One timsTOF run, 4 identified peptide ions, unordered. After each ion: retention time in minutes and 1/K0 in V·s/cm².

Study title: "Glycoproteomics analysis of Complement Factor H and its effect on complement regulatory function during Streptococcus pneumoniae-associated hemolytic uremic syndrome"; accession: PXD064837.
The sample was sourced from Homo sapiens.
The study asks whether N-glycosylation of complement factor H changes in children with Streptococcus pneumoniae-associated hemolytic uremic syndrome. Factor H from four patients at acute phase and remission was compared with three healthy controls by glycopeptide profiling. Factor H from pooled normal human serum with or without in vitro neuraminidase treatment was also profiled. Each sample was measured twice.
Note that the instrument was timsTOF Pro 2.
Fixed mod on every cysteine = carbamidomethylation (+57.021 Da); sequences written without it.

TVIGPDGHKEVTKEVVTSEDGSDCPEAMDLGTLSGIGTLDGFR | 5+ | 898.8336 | 17.2 min | 0.937
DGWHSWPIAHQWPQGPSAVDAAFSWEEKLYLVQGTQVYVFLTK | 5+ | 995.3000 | 23.4 min | 0.982
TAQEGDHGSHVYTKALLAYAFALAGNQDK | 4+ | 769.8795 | 18.2 min | 0.907
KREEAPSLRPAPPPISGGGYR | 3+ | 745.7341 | 10.6 min | 0.911